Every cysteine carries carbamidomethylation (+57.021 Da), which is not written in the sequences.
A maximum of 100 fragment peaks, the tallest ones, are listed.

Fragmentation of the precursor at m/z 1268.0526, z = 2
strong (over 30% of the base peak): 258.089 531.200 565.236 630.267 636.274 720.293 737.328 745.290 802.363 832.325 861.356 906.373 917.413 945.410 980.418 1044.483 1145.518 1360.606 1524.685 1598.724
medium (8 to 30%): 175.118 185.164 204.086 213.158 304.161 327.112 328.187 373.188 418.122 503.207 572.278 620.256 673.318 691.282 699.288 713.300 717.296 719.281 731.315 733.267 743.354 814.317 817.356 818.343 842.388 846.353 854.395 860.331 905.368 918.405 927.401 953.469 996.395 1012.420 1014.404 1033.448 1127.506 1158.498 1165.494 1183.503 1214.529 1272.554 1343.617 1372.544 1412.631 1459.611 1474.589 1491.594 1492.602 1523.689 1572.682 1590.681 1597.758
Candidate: LVDSPCCIVTSQYGW(diox)TANM(ox)ER (low, 40%)
Marked peaks: 175.12 (y1); 304.16 (y2); 565.24 (y4); 636.27 (y5); 737.33 (y6); 1012.42 (y8); 1491.59 (y12); 1590.68 (y13); 213.16 (b2); 328.19 (b3); 832.33 (b7); 945.41 (b8); 1044.48 (b9); 1145.52 (b10); 1360.61 (b12); 1523.69 (b13); 572.28 (y5-64); 720.29 (y6-17); 1372.54 (y11-18); 1474.59 (y12-17); 1572.68 (y13-18); 814.32 (b7-18); 927.40 (b8-18); 1127.51 (b10-18); 1343.62 (b12-17); 185.16 (a2); 917.41 (a8); 258.09 (int. PC); 373.19 (int. CIV); 418.12 (int. PCC); 531.20 (int. PCCI); 630.27 (int. PCCIV); 731.32 (int. PCCIVT); 1492.60 (y12 M+1); 1524.69 (b13 M+1)

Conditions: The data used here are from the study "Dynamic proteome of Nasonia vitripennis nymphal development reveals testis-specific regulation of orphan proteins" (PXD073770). Source species: Nasonia vitripennis. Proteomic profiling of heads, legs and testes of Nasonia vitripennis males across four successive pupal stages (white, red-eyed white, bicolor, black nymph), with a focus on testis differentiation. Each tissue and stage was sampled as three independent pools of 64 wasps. For digestion, trypsin was used. Instrument | Q Exactive HF.